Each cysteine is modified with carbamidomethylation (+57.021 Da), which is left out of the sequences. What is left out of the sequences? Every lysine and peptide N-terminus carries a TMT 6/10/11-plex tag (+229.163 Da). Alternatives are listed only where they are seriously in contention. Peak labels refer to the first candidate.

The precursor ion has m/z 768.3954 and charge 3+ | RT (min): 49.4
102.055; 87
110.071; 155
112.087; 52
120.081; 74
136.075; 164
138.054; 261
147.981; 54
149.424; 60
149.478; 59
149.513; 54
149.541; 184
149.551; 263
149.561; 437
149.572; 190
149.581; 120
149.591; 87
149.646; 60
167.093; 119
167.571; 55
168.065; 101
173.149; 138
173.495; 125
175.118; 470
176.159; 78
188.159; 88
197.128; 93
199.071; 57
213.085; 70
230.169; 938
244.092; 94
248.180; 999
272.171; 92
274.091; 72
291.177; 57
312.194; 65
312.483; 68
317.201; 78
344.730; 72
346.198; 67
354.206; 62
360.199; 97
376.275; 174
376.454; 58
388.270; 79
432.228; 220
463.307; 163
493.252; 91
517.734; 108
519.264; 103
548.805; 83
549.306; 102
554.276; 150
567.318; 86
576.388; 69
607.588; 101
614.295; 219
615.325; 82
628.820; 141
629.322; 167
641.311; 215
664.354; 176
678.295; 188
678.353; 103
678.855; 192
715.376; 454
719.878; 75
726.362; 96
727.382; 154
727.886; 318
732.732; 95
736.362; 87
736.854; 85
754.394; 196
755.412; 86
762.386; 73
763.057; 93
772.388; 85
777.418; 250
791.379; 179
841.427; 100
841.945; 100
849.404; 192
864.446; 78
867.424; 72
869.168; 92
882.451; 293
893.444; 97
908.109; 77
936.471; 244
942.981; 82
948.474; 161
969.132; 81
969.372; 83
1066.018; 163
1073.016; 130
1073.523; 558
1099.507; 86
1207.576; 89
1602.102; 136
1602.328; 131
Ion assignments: {"102.055": "immonium E", "112.087": "immonium R-17", "136.075": "immonium Y", "175.118": "y1", "230.169": "intact tag", "317.201": "b1", "432.228": "b2", "519.264": "b3", "548.805": "b6^2+", "549.306": "b6^2+ iso1", "628.820": "b7^2+", "629.322": "b7^2+ iso1", "678.353": "b8^2+", "727.886": "b9^2+", "762.386": "parent-18^3+", "777.418": "b10^2+", "841.945": "b11^2+", "849.404": "y8", "864.446": "y13^2+", "936.471": "y15^2+", "948.474": "y9", "1207.576": "y11"}
Peptide candidates:
1. SDSGKYCVVVENSTGSR [0.99]
Molecular formula: C90[13C]8H161N25[15N]2O34S | Error: +0.6 ppm | Explained intensity: 28% | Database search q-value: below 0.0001

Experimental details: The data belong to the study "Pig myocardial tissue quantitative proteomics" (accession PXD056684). The biological source of the sample is Sus scrofa domesticus. Digestion protease: trypsin. MS/MS on Orbitrap Fusion, fragmentation by HCD.